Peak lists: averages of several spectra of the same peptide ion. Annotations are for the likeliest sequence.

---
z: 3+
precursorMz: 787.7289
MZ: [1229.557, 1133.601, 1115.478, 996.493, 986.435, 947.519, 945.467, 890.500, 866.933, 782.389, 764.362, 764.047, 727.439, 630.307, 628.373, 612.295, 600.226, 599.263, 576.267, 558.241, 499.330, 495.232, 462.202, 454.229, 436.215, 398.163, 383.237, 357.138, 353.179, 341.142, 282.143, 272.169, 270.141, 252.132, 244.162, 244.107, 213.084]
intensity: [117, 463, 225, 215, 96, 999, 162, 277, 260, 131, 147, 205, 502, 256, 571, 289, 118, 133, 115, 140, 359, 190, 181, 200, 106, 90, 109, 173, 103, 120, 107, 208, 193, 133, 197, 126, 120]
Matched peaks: y2 at 244.16, y4 at 499.33, y5 at 628.37, y6 at 727.44, y7 at 890.50, y8 at 947.52, y9 at 1133.60, y17²⁺ at 945.47, y21³⁺ at 764.05, b3 at 270.14, b7 at 630.31, b11 at 986.44, b12 at 1115.48, y3-NH3 at 383.24, b3-H2O at 252.13, b4-H2O at 353.18, b5-H2O at 454.23, b7-H2O at 612.30, PD internal at 213.08, WG internal at 244.11, PDGS internal at 357.14, PDGSEL internal at 599.26
What it could be:
1. APTTTGTPDGSELWGYVEVRPK (confidence 0.99)
Modifications: none; Monoisotopic mass: 2360.1648 Da; Share of listed intensity explained: 72%; Cleavages seen: 13 of 21; Residues the ladder does not order: P2-T3, G6-T7, P8-S11, V19-R20, P21-K22

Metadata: Origin (species): Zea mays. Fragment ions were generated by CID.